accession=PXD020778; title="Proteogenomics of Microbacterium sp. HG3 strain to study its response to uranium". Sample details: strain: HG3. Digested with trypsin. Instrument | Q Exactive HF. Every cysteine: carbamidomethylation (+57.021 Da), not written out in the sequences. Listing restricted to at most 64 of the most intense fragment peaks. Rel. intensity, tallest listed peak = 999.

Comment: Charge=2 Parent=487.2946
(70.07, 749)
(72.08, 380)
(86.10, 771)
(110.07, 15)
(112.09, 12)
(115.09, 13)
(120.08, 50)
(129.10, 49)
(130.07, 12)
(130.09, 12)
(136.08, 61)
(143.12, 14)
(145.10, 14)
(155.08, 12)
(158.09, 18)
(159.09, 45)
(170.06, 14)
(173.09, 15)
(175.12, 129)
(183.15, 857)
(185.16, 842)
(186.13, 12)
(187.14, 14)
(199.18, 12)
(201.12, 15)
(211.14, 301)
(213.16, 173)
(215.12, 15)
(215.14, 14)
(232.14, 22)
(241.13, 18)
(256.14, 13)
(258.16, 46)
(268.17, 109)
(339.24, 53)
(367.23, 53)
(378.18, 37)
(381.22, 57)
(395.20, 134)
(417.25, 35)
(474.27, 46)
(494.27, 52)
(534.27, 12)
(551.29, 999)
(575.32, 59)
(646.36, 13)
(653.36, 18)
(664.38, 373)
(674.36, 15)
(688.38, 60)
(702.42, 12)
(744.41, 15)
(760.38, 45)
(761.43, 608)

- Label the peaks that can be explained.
  175.12,y1
232.14,y2
395.20,y3
494.27,y4
551.29,y5
664.38,y6
761.43,y7
381.22,y7++
213.16,b2
158.09,y1-NH3
215.12,y2-NH3
378.18,y3-NH3
534.27,y5-NH3
744.41,y7-NH3
185.16,a2
183.15,int(IP-CO)
211.14,int(IP)
268.17,int(PLG)
367.23,int(PLGV)
70.07,Imm-P
72.08,Imm-V
86.10,Imm-L/I
112.09,Imm-R-NH3
136.08,Imm-Y

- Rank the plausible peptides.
  1. VIPLGVYGR | 99%

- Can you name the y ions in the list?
  y1, y2, y3, y4, y5, y6 and y7.